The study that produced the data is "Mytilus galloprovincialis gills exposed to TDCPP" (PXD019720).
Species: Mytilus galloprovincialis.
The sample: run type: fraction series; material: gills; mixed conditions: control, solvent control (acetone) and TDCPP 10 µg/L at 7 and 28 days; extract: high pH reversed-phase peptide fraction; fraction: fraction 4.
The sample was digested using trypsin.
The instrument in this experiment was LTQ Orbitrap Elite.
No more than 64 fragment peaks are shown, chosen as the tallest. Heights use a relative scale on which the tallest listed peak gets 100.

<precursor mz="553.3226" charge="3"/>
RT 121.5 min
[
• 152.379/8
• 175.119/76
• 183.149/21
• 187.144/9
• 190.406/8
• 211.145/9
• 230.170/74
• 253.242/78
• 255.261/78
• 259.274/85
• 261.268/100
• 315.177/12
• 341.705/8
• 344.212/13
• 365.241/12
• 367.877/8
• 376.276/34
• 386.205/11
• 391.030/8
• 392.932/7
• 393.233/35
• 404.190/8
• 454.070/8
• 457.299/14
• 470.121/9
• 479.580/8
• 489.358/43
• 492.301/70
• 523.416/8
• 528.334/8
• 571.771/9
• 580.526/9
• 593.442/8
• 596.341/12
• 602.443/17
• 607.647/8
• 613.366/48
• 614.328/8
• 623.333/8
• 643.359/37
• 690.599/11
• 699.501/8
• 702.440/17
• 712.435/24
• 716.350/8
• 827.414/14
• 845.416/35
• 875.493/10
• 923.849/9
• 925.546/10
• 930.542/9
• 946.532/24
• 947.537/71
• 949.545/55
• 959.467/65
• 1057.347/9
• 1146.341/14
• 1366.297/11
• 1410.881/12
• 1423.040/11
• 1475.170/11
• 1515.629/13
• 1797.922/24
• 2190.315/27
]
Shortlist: {"(tmt)-NLADSDNPILK(tmt)": "confident, 99%"}
Mass error: +0.4 ppm; Precursor neutral mass: 1656.946 Da
Peak identities:
| m/z | ion |
|---|---|
| 230.170 | intact tag |
| 959.467 | b7 |
| 489.358 | y2 |
| 643.359 | b4 |
| 845.416 | b6 |
| 376.276 | y1 |
| 602.443 | y3 |
| 457.299 | b2 |
| 827.414 | b6-H2O |
| 344.212 | b1 |
| 699.501 | y4 |
| 528.334 | b3 |